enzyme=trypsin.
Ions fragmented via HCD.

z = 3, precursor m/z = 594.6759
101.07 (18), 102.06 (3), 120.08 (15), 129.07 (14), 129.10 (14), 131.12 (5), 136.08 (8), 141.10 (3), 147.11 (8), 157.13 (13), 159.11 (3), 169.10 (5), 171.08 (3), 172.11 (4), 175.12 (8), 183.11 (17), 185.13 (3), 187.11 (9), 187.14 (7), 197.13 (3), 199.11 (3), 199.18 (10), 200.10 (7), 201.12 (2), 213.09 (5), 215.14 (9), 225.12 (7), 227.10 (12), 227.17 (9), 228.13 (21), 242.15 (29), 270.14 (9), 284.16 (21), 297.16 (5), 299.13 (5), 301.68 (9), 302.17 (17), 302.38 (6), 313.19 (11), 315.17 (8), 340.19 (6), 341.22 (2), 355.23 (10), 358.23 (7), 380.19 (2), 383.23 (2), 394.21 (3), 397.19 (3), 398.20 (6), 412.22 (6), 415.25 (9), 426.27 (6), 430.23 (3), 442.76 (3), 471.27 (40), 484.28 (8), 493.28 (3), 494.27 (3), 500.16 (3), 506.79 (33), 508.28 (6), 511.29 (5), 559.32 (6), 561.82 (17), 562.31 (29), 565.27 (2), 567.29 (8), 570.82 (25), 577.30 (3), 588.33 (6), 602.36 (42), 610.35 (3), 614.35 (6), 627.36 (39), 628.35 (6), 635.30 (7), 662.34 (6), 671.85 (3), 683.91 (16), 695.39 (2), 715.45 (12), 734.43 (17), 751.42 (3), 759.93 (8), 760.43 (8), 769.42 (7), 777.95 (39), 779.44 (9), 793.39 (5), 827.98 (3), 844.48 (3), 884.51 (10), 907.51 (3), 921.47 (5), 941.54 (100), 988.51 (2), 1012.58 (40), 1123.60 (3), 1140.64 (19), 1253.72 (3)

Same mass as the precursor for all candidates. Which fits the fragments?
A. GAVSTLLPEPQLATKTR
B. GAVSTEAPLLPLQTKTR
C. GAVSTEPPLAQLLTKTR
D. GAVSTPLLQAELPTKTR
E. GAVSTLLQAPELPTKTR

Answer: E, GAVSTLLQAPELPTKTR. Count the b and y ions that match: 11 for A, 7 for B, 7 for C, 12 for D and 20 for E.

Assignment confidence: 99%
Assignments: 101.07 = a2, 102.06 = imm E, 129.07 = b2, 141.10 = int. AP-CO, 159.11 = int. VS-CO, 169.10 = int. AP, 172.11 = int. QA-CO, 175.12 = y1, 187.11 = int. VS, 187.14 = int. TL-CO, 197.13 = int. TL-H2O, 199.11 = int. PT, 199.18 = int. LL-CO, 200.10 = int. QA, 215.14 = int. TL, 227.10 = int. PE, 227.17 = int. LL, 228.13 = b3, 242.15 = int. LQ, 284.16 = int. STL-H2O, 297.16 = b4-H2O, 301.68 = y5++, 302.17 = int. STL, 313.19 = int. LQA, 315.17 = b4, 340.19 = int. PEL, 355.23 = int. LLQ, 358.23 = y6++, 398.20 = b5-H2O, 415.25 = int. STLL, 426.27 = int. LLQA, 471.27 = y8++, 506.79 = y9++, 511.29 = b6-H2O, 561.82 = y10-H2O++, 562.31 = y10-NH3++, 570.82 = y10++, 602.36 = y5, 627.36 = y11++, 683.91 = y12++, 715.45 = y6, 734.43 = y13++, 777.95 = y14++, 844.48 = y7, 941.54 = y8, 1012.58 = y9, 1140.64 = y10, 1253.72 = y11